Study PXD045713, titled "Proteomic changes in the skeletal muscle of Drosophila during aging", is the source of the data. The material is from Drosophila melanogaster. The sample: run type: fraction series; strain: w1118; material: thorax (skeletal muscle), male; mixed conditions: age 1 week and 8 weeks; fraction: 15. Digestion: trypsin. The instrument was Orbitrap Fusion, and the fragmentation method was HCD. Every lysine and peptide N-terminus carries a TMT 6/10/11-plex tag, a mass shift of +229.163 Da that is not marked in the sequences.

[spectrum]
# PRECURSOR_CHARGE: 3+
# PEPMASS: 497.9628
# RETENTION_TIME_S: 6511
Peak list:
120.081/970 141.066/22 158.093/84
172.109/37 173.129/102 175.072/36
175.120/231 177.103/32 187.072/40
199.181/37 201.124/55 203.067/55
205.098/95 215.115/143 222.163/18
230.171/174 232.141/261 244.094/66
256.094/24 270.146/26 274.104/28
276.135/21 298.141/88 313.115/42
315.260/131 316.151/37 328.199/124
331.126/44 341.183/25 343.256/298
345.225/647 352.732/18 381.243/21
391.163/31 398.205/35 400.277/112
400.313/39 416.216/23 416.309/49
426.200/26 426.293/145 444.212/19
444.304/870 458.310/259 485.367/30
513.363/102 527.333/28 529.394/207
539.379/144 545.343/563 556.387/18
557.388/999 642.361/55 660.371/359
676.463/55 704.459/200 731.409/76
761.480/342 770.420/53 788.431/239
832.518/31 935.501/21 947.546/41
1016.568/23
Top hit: ITLFGADSIIGR (very strong)
Mods: only the fixed ones | Molecular formula: C65[13C]4H115N16[15N]O19 | Precursor error: +0.4 ppm | Backbone bonds with an ion: 11 of 11
Peak identities: 120.081 (Imm-F), 158.093 (y1-NH3+), 173.129 (int. SI-CO), 175.072 (int. DS-CO), 175.120 (y1+), 177.103 (int. FG-CO), 187.072 (int. AD), 201.124 (int. SI), 203.067 (int. DS), 205.098 (int. FG), 215.115 (y2-NH3+), 230.171 (whole tag), 232.141 (y2+), 244.094 (int. GAD), 256.094 (int. ADS-H2O), 274.104 (int. ADS), 276.135 (int. FGA), 298.141 (int. DSI-H2O), 315.260 (a1+), 316.151 (int. DSI), 328.199 (y3-NH3+), 331.126 (int. GADS), 343.256 (b1+), 345.225 (y3+), 391.163 (int. FGAD), 416.309 (a2+), 426.293 (b2-H2O+), 444.304 (b2+), 458.310 (y4+), 527.333 (y5-H2O+), 529.394 (a3+), 539.379 (b3-H2O+), 545.343 (y5+), 557.388 (b3+), 642.361 (y6-H2O+), 660.371 (y6+), 676.463 (a4+), 704.459 (b4+), 731.409 (y7+), 761.480 (b5+), 770.420 (y8-H2O+), 788.431 (y8+), 832.518 (b6+), 935.501 (y9+), 947.546 (b7+), 1016.568 (b8-H2O+)